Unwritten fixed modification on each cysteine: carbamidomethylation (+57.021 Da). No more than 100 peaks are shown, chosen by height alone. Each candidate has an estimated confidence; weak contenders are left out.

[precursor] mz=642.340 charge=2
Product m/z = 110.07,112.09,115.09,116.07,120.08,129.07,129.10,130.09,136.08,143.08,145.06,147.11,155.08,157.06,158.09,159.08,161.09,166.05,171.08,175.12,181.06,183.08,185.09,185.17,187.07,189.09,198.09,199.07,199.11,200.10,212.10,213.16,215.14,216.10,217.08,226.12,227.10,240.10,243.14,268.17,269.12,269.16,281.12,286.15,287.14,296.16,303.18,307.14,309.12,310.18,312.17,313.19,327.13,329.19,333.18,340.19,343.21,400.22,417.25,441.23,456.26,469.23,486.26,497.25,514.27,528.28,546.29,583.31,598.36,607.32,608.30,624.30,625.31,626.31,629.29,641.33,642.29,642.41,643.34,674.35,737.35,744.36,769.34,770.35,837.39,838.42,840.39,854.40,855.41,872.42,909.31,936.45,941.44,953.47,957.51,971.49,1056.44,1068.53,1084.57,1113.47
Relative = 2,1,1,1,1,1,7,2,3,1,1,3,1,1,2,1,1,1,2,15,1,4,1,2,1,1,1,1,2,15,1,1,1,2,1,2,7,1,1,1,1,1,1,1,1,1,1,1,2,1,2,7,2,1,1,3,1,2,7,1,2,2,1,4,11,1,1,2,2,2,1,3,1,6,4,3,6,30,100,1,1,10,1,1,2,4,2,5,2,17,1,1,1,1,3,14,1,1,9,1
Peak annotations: 175.12 is y1 +R | 303.18 is y2 +Q | 514.27 is y4 +PN | 744.36 is y6 +TE | 872.42 is y7 +Q | 971.49 is y8 +V | 1084.57 is y9 +L | 200.10 is b2 +AQ | 313.19 is b3 +L | 158.09 is y1-NH3 | 286.15 is y2-NH3 | 497.25 is y4-NH3 | 854.40 is y7-H2O | 953.47 is y8-H2O | 183.08 is b2-NH3 | 296.16 is b3-NH3 | 185.17 is int(LV-CO) | 199.11 is int(EP-CO) | 212.10 is int(PN) | 213.16 is int(LV) | 227.10 is int(EP) | 112.09 is imm(R-NH3) | 855.41 is y7-H2O 13C
Proposed peptides: {"AQLVQTEPNQR": "99%"}
Modifications: none
Chemical formula: C53H90N18O19
Calculated monoisotopic mass: 1282.6630 Da
From protein: Uncharacterized protein LOC726803 isoform X1 (726803, A0A7M7GY58)
Protein positions: 123-133
Protein's organism: Apis mellifera
Order not shown by the fragments: A1-Q2, T6-E7, P8-N9

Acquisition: The sample was taken from Apis mellifera. For digestion, trypsin was used. Measured on Q Exactive.